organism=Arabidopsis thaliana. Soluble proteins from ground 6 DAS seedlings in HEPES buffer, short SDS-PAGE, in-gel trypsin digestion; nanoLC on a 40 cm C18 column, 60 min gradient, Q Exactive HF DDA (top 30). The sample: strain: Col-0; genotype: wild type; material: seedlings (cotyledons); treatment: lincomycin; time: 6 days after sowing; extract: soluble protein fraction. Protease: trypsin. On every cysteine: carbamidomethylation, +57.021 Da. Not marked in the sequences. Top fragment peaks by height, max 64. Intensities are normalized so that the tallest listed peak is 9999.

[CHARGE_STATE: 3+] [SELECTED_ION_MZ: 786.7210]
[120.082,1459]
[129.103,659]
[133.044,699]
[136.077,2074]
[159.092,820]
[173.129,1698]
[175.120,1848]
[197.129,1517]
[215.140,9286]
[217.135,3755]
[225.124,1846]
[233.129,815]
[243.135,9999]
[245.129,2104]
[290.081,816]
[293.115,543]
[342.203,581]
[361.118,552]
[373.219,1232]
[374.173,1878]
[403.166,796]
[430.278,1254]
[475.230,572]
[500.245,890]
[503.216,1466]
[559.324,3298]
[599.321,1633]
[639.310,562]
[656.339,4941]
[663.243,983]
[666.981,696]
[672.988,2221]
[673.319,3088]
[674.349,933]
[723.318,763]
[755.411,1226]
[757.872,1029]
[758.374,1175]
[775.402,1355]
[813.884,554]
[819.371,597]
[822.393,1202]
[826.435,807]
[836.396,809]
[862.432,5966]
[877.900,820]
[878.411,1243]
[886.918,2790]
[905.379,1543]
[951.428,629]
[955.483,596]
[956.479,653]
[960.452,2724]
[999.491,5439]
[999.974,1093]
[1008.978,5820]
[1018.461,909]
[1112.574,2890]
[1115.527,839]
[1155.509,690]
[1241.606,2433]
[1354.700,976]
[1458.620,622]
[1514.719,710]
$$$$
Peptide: ELVPFEECLELHSTDEGVVR
ID confidence: high
Lower-ranked matches: none found
Formula: C102H160N26O36S
Calculated monoisotopic mass: 2357.1209 Da
Neutral mass: 2357.141 Da
Annotation: immonium F (120.082), immonium C(cam) (133.044), y1 (175.120), internal VP (197.129), a2 (215.140), internal PF-CO (217.135), b2-H2O (225.124), b2 (243.135), internal PF (245.129), internal EC (290.081), b3 (342.203), internal PFE (374.173), internal ECL (403.166), y4 (430.278), y9++ (500.245), internal PFEE (503.216), y5 (559.324), y6-H2O (656.339), y17+++ (672.988), y17+++ iso1 (673.319), y6 (674.349), y13++ (757.872), y7-NH3 (758.374), y7 (775.402), y14-NH3++ (813.884), y14++ (822.393), y8 (862.432), y15-H2O++ (877.900), y15-NH3++ (878.411), y15++ (886.918), y16++ (960.452), y9 (999.491), y17-H2O++ (999.974), y17++ (1008.978), y10 (1112.574), y11 (1241.606), y12 (1354.700), y13 (1514.719)